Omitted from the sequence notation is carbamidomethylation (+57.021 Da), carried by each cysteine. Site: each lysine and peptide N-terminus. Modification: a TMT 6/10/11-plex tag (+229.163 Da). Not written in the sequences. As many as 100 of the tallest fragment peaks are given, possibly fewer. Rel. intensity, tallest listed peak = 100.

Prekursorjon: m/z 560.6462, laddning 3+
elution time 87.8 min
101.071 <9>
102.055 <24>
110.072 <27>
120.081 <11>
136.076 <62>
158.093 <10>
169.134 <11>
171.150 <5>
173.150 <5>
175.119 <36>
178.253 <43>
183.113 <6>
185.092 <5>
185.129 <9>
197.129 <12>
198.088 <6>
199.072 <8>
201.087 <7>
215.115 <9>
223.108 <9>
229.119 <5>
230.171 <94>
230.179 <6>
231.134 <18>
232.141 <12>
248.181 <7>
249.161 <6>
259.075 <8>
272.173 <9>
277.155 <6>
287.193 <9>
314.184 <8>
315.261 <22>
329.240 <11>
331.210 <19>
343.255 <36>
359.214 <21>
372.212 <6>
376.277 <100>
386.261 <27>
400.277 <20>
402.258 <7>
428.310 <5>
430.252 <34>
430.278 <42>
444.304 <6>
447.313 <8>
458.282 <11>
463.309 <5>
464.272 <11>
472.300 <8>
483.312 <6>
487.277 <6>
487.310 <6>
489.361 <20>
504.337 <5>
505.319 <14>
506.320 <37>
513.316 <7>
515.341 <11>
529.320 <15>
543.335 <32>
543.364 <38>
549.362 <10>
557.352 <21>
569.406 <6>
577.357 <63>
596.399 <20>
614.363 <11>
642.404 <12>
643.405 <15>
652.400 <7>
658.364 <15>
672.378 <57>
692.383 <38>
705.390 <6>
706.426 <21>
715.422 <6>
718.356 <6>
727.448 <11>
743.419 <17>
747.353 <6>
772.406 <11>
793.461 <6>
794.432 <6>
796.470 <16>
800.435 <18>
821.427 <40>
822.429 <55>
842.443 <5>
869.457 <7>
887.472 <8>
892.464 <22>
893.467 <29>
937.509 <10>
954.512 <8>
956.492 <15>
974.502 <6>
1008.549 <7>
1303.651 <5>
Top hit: EALEAGSSYLVVGR (near certain, 99%)
Mods: only the fixed ones
Formula: C71[13C]4H123N18[15N]O24
Theoretical neutral mass: 1678.9093 Da
Mass error: +4.4 ppm
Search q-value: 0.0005
From protein: Orotidine 5'-phosphate decarboxylase (pyrF, B8FT07)
Organism: Desulfitobacterium hafniense
Order not fixed by the main ion series: none
Annotated peaks: 230.17 -> cleaved tag, 136.08 -> Imm-Y, 672.38 -> b4, 430.28 -> y4, 543.36 -> y5, 175.12 -> y1, 430.25 -> b2, 543.34 -> b3, 102.06 -> Imm-E, 706.43 -> y6, 359.21 -> b1, 331.21 -> y3, 800.44 -> b6, 743.42 -> b5, 956.49 -> b8-H2O, 232.14 -> y2, 515.34 -> a3, 937.51 -> y9, 158.09 -> y1-NH3, 215.12 -> y2-NH3, 314.18 -> y3-NH3, 887.47 -> b7, 869.46 -> b7-H2O, 1008.55 -> y10, 402.26 -> a2, 974.50 -> b8, 715.42 -> a5, 793.46 -> y7

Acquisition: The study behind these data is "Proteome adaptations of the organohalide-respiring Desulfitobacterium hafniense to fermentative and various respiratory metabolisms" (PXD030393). The analysed material came from Desulfitobacterium hafniense DCB-2. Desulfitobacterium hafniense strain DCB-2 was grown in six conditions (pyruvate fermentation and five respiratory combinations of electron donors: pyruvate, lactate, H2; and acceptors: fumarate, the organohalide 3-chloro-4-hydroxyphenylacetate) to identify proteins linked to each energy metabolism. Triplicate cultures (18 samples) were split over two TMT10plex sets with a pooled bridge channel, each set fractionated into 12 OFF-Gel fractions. Cleavage enzyme: trypsin. These are HCD spectra acquired on Orbitrap Fusion Lumos.